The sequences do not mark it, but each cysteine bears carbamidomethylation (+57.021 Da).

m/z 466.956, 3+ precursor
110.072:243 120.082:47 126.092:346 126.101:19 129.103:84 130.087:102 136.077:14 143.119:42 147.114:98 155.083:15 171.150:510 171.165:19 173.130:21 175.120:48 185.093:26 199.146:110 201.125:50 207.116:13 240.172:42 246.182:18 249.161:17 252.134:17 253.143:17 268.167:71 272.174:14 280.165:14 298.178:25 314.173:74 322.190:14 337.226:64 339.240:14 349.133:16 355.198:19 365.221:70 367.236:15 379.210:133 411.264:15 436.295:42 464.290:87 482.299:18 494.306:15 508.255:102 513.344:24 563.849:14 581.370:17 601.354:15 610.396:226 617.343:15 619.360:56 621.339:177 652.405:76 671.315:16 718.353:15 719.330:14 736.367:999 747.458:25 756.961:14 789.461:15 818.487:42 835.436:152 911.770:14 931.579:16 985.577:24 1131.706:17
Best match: [Acetyl]-KPSLLAHPGPLVK
Posterior probability: 0.85
Other possibilities: K[Acetyl]PSLLAHPGPLVK (0.10)
Matched intensity: 32% | Measured neutral mass: 1397.846 Da | Residues the ladder does not order: K1-P2, G9-L11
What each peak is for the leading candidate:
147.114  y1+
246.182  y2+
513.344  y5+
610.396  y6+
747.458  y7+
818.487  y8+
931.579  y9+
1131.706  y11+
268.167  b2+
355.198  b3+
581.370  b5+
652.405  b6+
789.461  b7+
129.103  y1-H2O+
130.087  y1-NH3+
143.119  a1+
240.172  a2+
252.134  int PGP
280.165  int PSL-H2O
298.178  int PSL
322.190  int LAH
365.221  int PGPL
367.236  int GPLV
411.264  int PSLL
464.290  int PGPLV
482.299  int PSLLA
619.360  int PSLLAH
110.072  imm H

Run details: Organism of origin: Homo sapiens. enzyme=trypsin. Dissociation method: HCD.